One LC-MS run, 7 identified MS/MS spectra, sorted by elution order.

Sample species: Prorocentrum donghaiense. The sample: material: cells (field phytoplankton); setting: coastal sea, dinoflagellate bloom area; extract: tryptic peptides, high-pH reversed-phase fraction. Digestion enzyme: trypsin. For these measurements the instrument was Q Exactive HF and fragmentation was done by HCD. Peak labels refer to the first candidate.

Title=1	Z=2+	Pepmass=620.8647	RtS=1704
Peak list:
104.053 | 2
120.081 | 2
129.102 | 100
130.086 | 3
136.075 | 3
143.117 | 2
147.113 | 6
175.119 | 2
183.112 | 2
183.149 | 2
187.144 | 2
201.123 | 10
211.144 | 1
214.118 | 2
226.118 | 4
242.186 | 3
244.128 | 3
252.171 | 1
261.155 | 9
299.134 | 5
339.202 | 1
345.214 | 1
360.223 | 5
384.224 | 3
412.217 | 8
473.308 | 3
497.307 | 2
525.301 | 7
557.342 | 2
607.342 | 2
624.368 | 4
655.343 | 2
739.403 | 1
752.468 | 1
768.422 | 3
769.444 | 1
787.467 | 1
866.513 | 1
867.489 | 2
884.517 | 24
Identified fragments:
y1 +K	147.113
y2 +N	261.155
y3 +V	360.223
y4 +L	473.308
y7 +SNI	787.467
y8 +P	884.517
b6	655.343
b7 +I	768.422
y1-18	129.102
y1-17	130.086
y2-17	244.128
y8-18	866.513
y8-17	867.489
b3-18	339.202
a2	201.123
PSN internal	299.134
PSNI internal	412.217
PSNIL internal	525.301
PSNILV internal	624.368
Possible identities:
#1 DLKPSNILVNK, 0.99
Formula: C55H97N15O17; Share of listed intensity explained: 82%; Neutral mass: 1239.715 Da

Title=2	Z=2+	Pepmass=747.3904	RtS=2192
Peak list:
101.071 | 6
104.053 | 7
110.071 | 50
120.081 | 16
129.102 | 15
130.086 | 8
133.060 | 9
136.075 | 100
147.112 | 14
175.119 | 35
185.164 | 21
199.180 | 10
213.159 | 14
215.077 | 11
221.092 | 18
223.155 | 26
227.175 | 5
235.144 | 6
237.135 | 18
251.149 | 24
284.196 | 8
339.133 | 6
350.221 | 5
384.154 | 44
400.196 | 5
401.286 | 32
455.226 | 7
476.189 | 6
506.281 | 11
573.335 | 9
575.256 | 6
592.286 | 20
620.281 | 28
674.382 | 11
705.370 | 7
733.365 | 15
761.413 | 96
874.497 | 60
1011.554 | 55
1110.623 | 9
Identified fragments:
y1 +R	175.119
y3 +IL	401.286
y5 +GD	573.335
y6 +T	674.382
y7 +S	761.413
y8 +I	874.497
y9 +H	1011.554
y9^2	506.281
y10 +V	1110.623
b2 +YG	221.092
b3 +Y	384.154
b5 +VH	620.281
b6 +I	733.365
a5	592.286
a6	705.370
IL-28 internal	199.180
HI-28 internal	223.155
IL internal	227.175
VH internal	237.135
HI internal	251.149
YVH internal	400.196
imm. H	110.071
imm. Y	136.075
Possible identities:
#1 YGYVHISTGDILR, 0.99
Formula: C68H104N18O20; Share of listed intensity explained: 81%; Neutral mass: 1492.766 Da

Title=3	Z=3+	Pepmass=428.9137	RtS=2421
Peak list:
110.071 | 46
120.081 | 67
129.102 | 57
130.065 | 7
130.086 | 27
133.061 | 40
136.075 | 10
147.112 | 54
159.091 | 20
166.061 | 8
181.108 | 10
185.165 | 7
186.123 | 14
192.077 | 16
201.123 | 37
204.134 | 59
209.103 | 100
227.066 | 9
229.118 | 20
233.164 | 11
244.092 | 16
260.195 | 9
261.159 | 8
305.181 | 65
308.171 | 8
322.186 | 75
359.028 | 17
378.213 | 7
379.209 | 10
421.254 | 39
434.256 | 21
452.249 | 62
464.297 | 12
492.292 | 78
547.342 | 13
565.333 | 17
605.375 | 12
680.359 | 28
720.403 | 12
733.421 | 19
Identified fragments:
y1 +K	147.112
y2 +G	204.134
y3 +T	305.181
y4 +F	452.249
y5 +I	565.333
y6 +D	680.359
b2 +AH	209.103
b3 +I	322.186
b4 +V	421.254
b5 +A	492.292
b6 +L	605.375
b7 +D	720.403
y1-18	129.102
y1-17	130.086
y2-18	186.123
a2	181.108
a5	464.297
LD-28 internal	201.123
LD internal	229.118
IF-28 internal	233.164
IF internal	261.159
imm. H	110.071
imm. F	120.081
Possible identities:
#1 AHIVALDIFTGK, 0.99
Formula: C60H97N15O16; Share of listed intensity explained: 79%; Neutral mass: 1283.719 Da

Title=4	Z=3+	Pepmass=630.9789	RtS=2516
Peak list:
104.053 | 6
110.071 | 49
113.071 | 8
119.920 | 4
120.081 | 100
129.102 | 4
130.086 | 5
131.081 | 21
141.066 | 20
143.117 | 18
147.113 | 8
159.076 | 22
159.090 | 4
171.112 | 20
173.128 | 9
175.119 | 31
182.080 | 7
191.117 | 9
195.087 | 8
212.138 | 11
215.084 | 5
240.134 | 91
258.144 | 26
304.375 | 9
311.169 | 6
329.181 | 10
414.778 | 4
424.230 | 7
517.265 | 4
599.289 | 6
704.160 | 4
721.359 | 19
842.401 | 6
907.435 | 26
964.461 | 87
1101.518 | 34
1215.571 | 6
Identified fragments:
y1 +R	175.119
y6	721.359
y7 +W	907.435
y8 +G	964.461
y9 +H	1101.518
b2 +GT	159.076
b3 +V	258.144
b4 +A	329.181
y10-17^2	599.289
b2-18	141.066
b3-18	240.134
b4-18	311.169
a2	131.081
VA-28 internal	143.117
VA internal	171.112
HG internal	195.087
imm. H	110.071
imm. F	120.081
imm. W	159.090
Possible identities:
#1 GTVAFGSGLHGWGFNVER, 0.99
Formula: C86H123N25O24; Share of listed intensity explained: 84%; Neutral mass: 1889.915 Da

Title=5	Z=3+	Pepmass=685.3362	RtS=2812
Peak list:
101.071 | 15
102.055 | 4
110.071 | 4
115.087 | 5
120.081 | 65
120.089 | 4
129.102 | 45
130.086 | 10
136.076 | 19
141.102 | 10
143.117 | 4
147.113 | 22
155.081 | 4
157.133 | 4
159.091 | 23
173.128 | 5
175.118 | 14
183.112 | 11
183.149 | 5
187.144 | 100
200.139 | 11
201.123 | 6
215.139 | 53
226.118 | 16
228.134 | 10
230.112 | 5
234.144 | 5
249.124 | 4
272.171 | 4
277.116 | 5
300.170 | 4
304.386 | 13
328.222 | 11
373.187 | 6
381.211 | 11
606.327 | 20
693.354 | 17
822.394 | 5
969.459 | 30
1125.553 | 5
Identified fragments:
y1 +K	147.113
y2 +S	234.144
y3 +F	381.211
y5 +PQ	606.327
y6 +S	693.354
y7 +E	822.394
y8 +F	969.459
y10 +GV	1125.553
b2 +TI	215.139
b3 +I	328.222
y1-18	129.102
y1-17	130.086
a2	187.144
GP internal	155.081
PQ internal	226.118
FE-28 internal	249.124
FE internal	277.116
IW internal	300.170
PQF internal	373.187
imm. Q	101.071
imm. E	102.055
imm. F	120.081
imm. W	159.091
Possible identities:
#1 TIIWNGPM[+15.9949]GVFESPQFSK, 0.98
Formula: C95H140N22O27S; Share of listed intensity explained: 78%; Neutral mass: 2052.987 Da

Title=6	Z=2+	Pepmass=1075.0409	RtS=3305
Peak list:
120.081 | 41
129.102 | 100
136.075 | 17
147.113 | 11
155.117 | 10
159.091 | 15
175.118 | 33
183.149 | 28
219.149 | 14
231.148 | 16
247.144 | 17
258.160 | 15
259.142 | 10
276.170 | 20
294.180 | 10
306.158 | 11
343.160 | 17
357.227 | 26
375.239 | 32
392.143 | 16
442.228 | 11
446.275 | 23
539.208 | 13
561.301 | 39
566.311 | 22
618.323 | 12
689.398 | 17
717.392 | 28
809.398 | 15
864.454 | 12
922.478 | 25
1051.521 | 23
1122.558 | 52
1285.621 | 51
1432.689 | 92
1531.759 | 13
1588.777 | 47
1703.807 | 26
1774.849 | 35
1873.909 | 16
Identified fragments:
y1 +R	175.118
y2 +M	306.158
y4 +FL	566.311
y6 +NE	809.398
y7 +L	922.478
y8 +E	1051.521
y9 +A	1122.558
y10 +Y	1285.621
y11 +F	1432.689
y12 +V	1531.759
y13 +G	1588.777
y14 +D	1703.807
y15 +A	1774.849
y16 +V	1873.909
b2 +KF	276.170
b3 +V	375.239
b4 +A	446.275
b5 +D	561.301
b6 +G	618.323
b7 +V	717.392
b8 +F	864.454
b2-18	258.160
b2-17	259.142
b3-18	357.227
a7	689.398
FV-28 internal	219.149
FV internal	247.144
VADG internal	343.160
imm. F	120.081
imm. Y	136.075
Possible identities:
#1 KFVADGVFYAELNEFLMR, 0.99
Formula: C101H149N23O27S; Share of listed intensity explained: 78%; Neutral mass: 2148.067 Da

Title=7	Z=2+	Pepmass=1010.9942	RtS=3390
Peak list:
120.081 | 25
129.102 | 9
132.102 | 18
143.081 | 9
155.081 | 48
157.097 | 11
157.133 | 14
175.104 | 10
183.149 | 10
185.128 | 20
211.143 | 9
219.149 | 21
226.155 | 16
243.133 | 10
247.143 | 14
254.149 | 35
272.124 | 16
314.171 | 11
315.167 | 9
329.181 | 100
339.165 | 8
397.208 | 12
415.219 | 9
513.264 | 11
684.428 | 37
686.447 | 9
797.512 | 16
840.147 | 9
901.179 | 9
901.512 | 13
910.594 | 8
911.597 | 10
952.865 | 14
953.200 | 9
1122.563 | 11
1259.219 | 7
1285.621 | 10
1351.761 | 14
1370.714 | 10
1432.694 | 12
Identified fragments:
y9	1122.563
y10 +Y	1285.621
y11 +F	1432.694
b2 +FV	247.143
a2	219.149
imm. F	120.081
Possible identities:
#1 FVADGVFYAELNEFLMR, 0.90
Formula: C95H137N21O26S; Share of listed intensity explained: 14%; Neutral mass: 2019.974 Da